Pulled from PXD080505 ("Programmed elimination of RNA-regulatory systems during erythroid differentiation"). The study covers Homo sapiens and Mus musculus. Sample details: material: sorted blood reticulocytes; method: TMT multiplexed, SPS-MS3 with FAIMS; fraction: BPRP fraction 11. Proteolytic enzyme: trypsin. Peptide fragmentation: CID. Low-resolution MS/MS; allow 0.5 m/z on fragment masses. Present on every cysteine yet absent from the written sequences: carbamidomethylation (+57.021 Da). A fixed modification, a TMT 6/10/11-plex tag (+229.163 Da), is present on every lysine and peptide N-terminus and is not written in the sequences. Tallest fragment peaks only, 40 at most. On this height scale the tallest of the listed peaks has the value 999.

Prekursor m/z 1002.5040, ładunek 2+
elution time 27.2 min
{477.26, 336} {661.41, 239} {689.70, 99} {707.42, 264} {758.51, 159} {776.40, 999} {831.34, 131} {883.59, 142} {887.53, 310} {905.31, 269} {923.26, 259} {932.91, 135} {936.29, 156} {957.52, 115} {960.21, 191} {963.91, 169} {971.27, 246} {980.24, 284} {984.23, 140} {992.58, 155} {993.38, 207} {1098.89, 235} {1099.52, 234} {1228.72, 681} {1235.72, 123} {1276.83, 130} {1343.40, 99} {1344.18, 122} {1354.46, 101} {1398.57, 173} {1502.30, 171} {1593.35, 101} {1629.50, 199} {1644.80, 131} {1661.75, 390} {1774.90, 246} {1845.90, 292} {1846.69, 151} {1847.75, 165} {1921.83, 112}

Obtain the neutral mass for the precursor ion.
2002.993 Da [(m/z − 1.00728) × 2].

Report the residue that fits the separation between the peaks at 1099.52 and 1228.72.
The two peaks differ by 129.20; this matches glutamate (E), residue mass 129.04.

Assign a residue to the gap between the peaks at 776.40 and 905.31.
The observed gap, 128.91, agrees with the residue mass of glutamate (E), 129.04.

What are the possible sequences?
#1 LCGTDEYGTATETK | almost certain

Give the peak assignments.
477.26 y2 | 661.41 b4 | 707.42 y4 | 776.40 b5 | 831.34 y13++ | 887.53 b6-H2O | 905.31 b6 | 993.38 precursor-H2O++ | 1099.52 y8 | 1228.72 y9 | 1398.57 b11 | 1644.80 y13-NH3 | 1661.75 y13

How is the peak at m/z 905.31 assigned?
The signal at m/z 905.31 is annotated b6: the first 6 residues (LCGTDE), charge 1+.